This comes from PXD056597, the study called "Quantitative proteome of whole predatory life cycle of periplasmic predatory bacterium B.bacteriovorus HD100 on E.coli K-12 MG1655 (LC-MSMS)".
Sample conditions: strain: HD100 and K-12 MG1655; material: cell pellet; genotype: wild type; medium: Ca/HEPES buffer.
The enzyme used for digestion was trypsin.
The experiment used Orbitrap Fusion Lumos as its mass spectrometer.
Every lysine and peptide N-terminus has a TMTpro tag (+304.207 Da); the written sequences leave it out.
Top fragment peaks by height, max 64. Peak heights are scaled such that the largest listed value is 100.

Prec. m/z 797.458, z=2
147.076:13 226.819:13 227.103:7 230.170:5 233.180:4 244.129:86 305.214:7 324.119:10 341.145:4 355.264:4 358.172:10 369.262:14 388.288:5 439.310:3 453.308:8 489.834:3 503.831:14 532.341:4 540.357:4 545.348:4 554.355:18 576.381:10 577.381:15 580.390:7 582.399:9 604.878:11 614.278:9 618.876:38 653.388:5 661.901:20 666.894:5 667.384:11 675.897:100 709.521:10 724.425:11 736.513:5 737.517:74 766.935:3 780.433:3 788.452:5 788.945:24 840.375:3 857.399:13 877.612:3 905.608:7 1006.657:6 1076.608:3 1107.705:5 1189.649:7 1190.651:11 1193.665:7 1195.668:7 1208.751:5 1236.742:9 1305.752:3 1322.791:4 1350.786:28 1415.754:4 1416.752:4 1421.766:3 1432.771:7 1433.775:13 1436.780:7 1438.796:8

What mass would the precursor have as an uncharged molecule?
Taking the proton mass 1.00728 off the m/z and then multiplying by 2 gives 1592.901 Da.

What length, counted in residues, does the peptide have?
9 residues.

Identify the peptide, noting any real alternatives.
KPATTENPQ, almost certain, 99%

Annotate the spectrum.
675.897 b7++; 244.129 y2; 737.517 b1; 618.876 b6++; 1350.786 b7; 788.945 precursor-NH3++; 554.355 b5++; 503.831 b4++; 857.399 y8; 147.076 y1; 667.384 b7-NH3++; 724.425 b8++; 709.521 a1; 358.172 y3; 1236.742 b6; 614.278 int(PATTEN); 227.103 y2-NH3; 905.608 b3; 305.214 intact tag; 1006.657 b4; 1107.705 b5; 788.452 precursor-H2O++; 1208.751 a6; 666.894 b7-H2O++; 545.348 b5-H2O++; 341.145 y3-NH3; 1322.791 a7; 840.375 y8-NH3; 877.612 a3

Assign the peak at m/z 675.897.
For m/z 675.897, the assignment is b7++: the first 7 residues (KPATTEN), charge 2+.

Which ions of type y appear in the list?
y1, y2, y3 and y8.

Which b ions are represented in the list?
b1, b3, b4, b5, b6, b7 and b8.

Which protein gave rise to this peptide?
Pilus assembly protein PilO (pilO, Q6MPI8), residues 189 to 197.